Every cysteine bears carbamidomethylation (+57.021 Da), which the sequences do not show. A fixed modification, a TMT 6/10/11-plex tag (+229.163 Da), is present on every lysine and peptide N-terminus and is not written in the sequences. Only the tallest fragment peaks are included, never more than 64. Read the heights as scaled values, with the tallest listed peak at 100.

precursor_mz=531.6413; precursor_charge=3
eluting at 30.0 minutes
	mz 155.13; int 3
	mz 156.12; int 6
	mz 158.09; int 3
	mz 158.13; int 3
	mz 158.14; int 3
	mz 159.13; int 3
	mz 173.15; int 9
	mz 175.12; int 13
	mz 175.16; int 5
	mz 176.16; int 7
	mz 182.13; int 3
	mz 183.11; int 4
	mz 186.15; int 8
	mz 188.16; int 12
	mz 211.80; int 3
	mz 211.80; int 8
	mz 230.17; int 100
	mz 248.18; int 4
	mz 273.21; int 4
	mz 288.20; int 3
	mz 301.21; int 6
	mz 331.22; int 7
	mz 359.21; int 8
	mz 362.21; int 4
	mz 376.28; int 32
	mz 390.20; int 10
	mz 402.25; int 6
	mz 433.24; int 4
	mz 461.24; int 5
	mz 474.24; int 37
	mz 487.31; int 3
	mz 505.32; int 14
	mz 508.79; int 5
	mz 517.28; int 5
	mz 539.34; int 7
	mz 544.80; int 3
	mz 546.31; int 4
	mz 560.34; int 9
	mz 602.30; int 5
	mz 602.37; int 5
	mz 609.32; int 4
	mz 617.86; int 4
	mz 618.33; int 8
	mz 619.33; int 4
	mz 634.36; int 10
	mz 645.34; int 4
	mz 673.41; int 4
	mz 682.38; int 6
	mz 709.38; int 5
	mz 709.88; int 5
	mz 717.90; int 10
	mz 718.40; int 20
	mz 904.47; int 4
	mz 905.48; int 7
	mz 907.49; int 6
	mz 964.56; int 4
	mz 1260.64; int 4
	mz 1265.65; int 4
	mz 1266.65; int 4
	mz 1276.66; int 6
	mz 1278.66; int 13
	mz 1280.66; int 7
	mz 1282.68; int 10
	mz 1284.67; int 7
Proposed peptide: EDQKEEK (prob. 0.99)
Modified residues: only the fixed ones
Matched intensity: 44%
Backbone bonds with an ion: 6 of 6
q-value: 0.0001
Fragment matches: intact tag 230.17; b2 474.24; y1 376.28; y2 505.32; y3 634.36; y5++ 560.34; b1 359.21; a1 331.22; b3 602.30; b6++ 609.32; y6++ 617.86; b5++ 544.80; y2-H2O 487.31

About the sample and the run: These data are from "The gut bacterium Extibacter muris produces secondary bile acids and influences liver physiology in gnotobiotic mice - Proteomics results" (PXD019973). The material is from Mus musculus. Recorded for this sample: material: liver. Protein cleavage by trypsin. Acquired on Q Exactive HF.